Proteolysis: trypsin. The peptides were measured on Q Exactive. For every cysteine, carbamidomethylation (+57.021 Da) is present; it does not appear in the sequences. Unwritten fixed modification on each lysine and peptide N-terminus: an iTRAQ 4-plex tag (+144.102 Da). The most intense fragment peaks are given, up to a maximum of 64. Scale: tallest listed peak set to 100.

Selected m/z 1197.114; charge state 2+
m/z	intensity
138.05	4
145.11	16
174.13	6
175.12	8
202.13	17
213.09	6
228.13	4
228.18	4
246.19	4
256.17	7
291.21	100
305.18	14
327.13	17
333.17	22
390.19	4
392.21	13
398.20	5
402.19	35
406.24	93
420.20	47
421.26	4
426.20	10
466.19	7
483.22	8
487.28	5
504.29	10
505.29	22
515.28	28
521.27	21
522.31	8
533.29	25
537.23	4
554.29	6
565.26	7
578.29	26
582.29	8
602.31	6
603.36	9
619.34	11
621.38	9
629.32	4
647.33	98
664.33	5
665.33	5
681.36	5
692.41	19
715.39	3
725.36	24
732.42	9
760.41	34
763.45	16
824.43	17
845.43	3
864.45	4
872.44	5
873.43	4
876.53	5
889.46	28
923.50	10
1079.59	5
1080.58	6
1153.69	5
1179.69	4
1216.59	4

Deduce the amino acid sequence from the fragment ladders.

The precursor at m/z 1197.114 with charge 2+ has a neutral mass of 2392.213 Da.

y-ion series, C-terminus onward, starting at 19.018 (water plus a proton):
y1 291.21: +272.19 = K(+144.10)
y2 406.24: +115.03 = D
y3 521.27: +115.03 = a mass that would fit D
y4 578.29: +57.02 = G
y5 725.36: +147.07 = F
y6 824.43: +99.07 = V
y7 923.50: +99.07 = V
y(n) 1079.59: +156.09 = a gap that could be R, or G + V
The whole peptide (MH+) lies 1313.63 above the last y ion, matching unidentified residues

Beginning at a proton (1.007), read the b ions from the N-terminus:
b1 202.13: +201.12 = G with the terminal +144.10
b2 333.17: +131.04 = M
b3 420.20: +87.03 = S
b4 533.29: +113.09 = L/I
b5 647.33: +114.04 = N
b6 760.41: +113.08 = L/I
b7 889.46: +129.05 = E

Between the cleavages of b 889.46 and y 1079.59, by the precursor mass: 425.18 = unidentified residues

Combined: GMSLNLE[425.18][156.09]VVFG[115.03]DK. These steps give only the mass of each gap. Any L could be I.

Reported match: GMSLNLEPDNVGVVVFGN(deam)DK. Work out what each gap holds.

425.18: PDNV, 425.191 by calculation
156.09: GV, 156.090 by calculation
115.03: N(deam), 115.027 by calculation
The peptide's calculated mass is 2392.219 Da.

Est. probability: 0.99
Peak annotations:
- y1, 291.21
- b5, 647.33
- y2, 406.24
- b3, 420.20
- b3-H2O, 402.19
- b6, 760.41
- b4-H2O, 515.28
- b7, 889.46
- y4, 578.29
- b4, 533.29
- y5, 725.36
- b2, 333.17
- a4, 505.29
- y3, 521.27
- y6, 824.43
- b1, 202.13
- int. PDN, 327.13
- intact tag, 145.11
- a2, 305.18
- a3, 392.21
- a5, 619.34
- y7, 923.50
- int. PDNV, 426.20
- a6, 732.42
- int. PDNVGV, 582.29
- int. PDNVG, 483.22
- int. VGV, 256.17
- int. PD, 213.09
- a1, 174.13
- y9, 1079.59
- int. LN, 228.13
- b5-H2O, 629.32